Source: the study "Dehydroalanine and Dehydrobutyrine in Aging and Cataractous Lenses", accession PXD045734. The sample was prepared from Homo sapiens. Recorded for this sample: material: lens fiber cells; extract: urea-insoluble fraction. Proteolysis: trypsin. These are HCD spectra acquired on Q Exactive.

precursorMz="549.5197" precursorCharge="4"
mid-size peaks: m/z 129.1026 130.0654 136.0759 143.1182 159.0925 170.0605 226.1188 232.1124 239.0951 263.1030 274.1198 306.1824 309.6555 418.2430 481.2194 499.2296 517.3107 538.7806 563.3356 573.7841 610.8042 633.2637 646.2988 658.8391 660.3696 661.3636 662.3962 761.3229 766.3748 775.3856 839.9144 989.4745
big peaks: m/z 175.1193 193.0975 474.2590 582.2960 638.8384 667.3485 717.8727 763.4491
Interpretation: (+57.02)-APSWFDTGLSEMRLEKDR
Confidence in the match: more likely than not, 70%
Observed mass: 2194.050 Da
Fragment matches: 159.0925: immonium W; 175.1193: y(1); 226.1188: b(2); 263.1030: int. FD; 274.1198: int. SW; 418.2430: y(3); 474.2590: y(7)^2+; 481.2194: b(4)-H2O; 499.2296: b(4); 538.7806: y(8)^2+; 573.7841: y(9)-NH3^2+; 582.2960: y(9)^2+; 633.2637: int. PSWFD; 638.8384: y(10)^2+; 646.2988: b(5); 658.8391: y(11)-NH3^2+; 660.3696: y(5); 667.3485: y(11)^2+; 717.8727: y(12)^2+; 761.3229: b(6); 766.3748: y(13)-H2O^2+; 775.3856: y(13)^2+; 839.9144: y(14)-H2O^2+